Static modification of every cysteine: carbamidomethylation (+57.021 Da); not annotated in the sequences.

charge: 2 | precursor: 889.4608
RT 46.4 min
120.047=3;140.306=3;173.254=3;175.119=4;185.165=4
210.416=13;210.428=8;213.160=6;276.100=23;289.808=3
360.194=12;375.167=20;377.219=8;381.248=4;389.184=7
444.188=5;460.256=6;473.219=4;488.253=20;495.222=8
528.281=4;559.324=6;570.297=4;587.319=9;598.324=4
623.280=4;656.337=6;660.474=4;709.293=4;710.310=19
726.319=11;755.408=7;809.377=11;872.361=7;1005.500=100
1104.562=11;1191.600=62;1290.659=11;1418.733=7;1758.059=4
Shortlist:
* VLM[+15.9949]QVSVPVVSQSTCK	secure
Molecular formula: C75H132N20O25S2
Theoretical neutral mass: 1776.9114 Da
Precursor error: -2.4 ppm
Bond coverage: 10 of 15
Protein match: Uncharacterized protein LOC116301615 (LOC116301615, A0A6P8IID2)
Position in protein: 224-239
Precursor neutral mass: 1776.907 Da
Residues whose order the peaks leave open: V1-L2, P8-V9, S13-K16
Fragment assignments:
m/z 495.222: y4+
m/z 623.280: y5+
m/z 710.310: y6+
m/z 809.377: y7+
m/z 1005.500: y9+
m/z 1104.562: y10+
m/z 1191.600: y11+
m/z 1290.659: y12+
m/z 1418.733: y13+
m/z 213.160: b2+
m/z 360.194: b3+
m/z 488.253: b4+
m/z 587.319: b5+
m/z 570.297: b5-NH3+
m/z 656.337: b6-H2O+
m/z 755.408: b7-H2O+
m/z 185.165: a2+
m/z 460.256: a4+
m/z 559.324: a5+
m/z 276.100: internal-M[+15.9949]Q
m/z 375.167: internal-M[+15.9949]QV
m/z 389.184: internal-LM[+15.9949]Q

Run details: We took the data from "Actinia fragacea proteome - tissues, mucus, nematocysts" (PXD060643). Sample: Actinia fragacea. Recorded for this sample: material: nematocysts; extract: SDT buffer protein extract, trypsin digest. Proteins were subjected to digestion with trypsin. For these measurements the instrument was Q Exactive HF.